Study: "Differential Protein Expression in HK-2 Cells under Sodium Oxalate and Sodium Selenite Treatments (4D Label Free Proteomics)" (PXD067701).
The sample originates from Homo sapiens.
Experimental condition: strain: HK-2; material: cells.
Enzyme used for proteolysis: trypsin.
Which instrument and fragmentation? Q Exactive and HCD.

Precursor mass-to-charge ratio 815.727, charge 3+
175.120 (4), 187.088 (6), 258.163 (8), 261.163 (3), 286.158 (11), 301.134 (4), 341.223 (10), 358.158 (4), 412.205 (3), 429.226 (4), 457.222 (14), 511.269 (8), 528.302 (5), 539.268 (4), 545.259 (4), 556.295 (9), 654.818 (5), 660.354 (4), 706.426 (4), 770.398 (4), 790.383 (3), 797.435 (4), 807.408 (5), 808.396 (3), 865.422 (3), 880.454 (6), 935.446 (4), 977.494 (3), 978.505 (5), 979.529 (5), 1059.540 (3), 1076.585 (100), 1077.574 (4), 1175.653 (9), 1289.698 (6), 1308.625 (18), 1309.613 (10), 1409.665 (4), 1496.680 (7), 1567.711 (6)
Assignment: VWFGGSMLASTPEFYQVC[+57.0215]HTK - 0.90
Monoisotopic mass: 2444.1293 Da; Share of listed intensity explained: 20%; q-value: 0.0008; From protein: Actin-related protein 3 (ACTR3, P61158); Organism: Homo sapiens; Measured neutral mass: 2444.159 Da; Peptide ends: one end was not made by the enzyme
Fragment annotation:
175.120 4 unknown
187.088 6 unknown
258.163 8 a2
261.163 3 unknown
286.158 11 b2
301.134 4 unknown
341.223 10 unknown
358.158 4 unknown
412.205 3 unknown
429.226 4 unknown
457.222 14 unknown
511.269 8 unknown
528.302 5 unknown
539.268 4 unknown
545.259 4 y4
556.295 9 unknown
654.818 5 y10++
660.354 4 unknown
706.426 4 unknown
770.398 4 unknown
790.383 3 unknown
797.435 4 unknown
807.408 5 unknown
808.396 3 unknown
865.422 3 unknown
880.454 6 unknown
935.446 4 y7
977.494 3 unknown
978.505 5 unknown
979.529 5 unknown
1059.540 3 unknown
1076.585 100 unknown
1077.574 4 unknown
1175.653 9 unknown
1289.698 6 unknown
1308.625 18 y10
1309.613 10 unknown
1409.665 4 y11
1496.680 7 y12
1567.711 6 y13